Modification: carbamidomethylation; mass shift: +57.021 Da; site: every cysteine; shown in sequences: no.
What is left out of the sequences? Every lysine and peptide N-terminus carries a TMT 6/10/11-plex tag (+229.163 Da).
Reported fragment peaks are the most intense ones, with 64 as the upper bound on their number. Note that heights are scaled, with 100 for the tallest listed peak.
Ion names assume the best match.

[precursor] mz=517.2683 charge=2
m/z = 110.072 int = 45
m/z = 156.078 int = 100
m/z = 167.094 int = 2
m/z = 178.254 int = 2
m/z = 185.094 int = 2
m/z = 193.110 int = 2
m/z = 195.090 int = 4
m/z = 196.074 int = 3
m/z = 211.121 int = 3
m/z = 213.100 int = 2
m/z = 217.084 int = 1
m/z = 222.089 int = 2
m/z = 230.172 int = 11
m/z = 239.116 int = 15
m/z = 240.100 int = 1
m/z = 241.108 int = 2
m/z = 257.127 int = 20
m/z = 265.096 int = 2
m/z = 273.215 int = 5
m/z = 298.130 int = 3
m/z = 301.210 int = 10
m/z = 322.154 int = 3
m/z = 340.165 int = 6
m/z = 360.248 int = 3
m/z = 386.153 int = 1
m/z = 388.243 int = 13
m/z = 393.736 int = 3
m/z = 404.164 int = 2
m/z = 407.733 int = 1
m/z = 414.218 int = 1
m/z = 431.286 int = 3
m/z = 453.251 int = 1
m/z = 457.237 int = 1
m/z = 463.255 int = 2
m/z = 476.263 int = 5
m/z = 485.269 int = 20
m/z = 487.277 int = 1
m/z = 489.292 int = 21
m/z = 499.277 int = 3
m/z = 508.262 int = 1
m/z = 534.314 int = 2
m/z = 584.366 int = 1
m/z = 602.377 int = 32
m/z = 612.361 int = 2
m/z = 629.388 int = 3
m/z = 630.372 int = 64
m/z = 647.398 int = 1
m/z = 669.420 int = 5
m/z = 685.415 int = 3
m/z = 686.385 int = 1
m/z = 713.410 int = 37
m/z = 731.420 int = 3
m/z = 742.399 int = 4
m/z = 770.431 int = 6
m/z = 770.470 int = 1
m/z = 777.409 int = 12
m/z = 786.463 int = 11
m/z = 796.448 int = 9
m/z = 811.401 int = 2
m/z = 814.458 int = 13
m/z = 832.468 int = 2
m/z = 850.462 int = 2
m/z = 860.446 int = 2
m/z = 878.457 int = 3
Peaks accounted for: {"y(1)": 156.08, "y(2)": 257.13, "y(3)": 404.16, "b(1)": 301.21, "b(2)": 388.24, "b(4)": 630.37, "b(5)": 777.41, "b(6)": 878.46, "y(2)-H2O": 239.12, "y(3)-CH4SO": 340.17, "y(3)-H2O": 386.15, "y(4)-CH4SO": 453.25, "b(3)-H2O": 499.28, "b(4)-H2O": 612.36, "b(5)-CH4SO": 713.41, "b(6)-CH4SO": 814.46, "b(6)-H2O": 860.45, "a(1)": 273.22, "a(2)": 360.25, "a(3)": 489.29, "a(4)": 602.38, "a(6)": 850.46, "parent-CH4SO 2+": 485.27, "parent-H2O 2+": 508.26, "internal-SE": 217.08, "immonium H": 110.07, "cleaved tag": 230.17}
Top candidate: ASEIM(+15.99)TH
Assignment confidence: 0.98
Formula: C40[13C]4H73N10[15N]O15S | From protein: Putative signal transduction protein with CBS domains (Dhaf_1032, B8FZL8) | Taxon: Desulfitobacterium hafniense | Measured neutral mass: 1032.522 Da | Cleavage: one end was not made by the enzyme | Order taken from the database: E3-I4

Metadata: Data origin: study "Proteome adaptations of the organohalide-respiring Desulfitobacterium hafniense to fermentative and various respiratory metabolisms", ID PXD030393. The sample material stems from Desulfitobacterium hafniense DCB-2. Recorded for this sample: strain: DCB-2; material: cells; extract: OFF-Gel peptide fraction; fraction: 05. Peptides were produced with trypsin as the protease. For these measurements the instrument was Orbitrap Fusion Lumos and fragmentation was done by HCD.